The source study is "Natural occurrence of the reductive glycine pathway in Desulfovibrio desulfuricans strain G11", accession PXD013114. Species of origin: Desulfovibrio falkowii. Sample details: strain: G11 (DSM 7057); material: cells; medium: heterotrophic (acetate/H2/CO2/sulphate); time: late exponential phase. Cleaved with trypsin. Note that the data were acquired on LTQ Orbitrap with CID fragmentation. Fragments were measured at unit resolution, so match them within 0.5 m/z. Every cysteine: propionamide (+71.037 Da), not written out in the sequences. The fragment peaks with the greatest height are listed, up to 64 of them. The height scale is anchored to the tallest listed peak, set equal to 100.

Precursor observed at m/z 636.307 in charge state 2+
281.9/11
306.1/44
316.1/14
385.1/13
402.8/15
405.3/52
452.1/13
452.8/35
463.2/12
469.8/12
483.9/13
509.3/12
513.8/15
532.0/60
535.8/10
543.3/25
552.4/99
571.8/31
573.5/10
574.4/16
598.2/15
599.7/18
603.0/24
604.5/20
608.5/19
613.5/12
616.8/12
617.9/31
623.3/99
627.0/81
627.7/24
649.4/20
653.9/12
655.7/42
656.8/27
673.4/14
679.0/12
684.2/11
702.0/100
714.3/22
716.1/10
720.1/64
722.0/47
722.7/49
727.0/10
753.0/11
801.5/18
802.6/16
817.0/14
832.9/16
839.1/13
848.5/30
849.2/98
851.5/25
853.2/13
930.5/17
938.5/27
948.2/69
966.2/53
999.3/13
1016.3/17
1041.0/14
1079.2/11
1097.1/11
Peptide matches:
  EGFSEVAFVMR (99%)
Modified residues: none; Elemental formula: C57H86N14O17S; Share of listed intensity explained: 32%; Backbone bonds with an ion: 8 of 10; Taxon: Desulfovibrio falkowii; Residues the ladder does not order: E5-V6, M10-R11
Fragment matches: 405.3 is y3, 552.4 is y4, 623.3 is y5, 851.5 is y7, 938.5 is y8, 469.8 is y8++, 543.3 is y9++, 571.8 is y10++, 649.4 is b6, 966.2 is b9, 316.1 is b3-H2O, 306.1 is y2 or a3, 627.0 is precursor-H2O++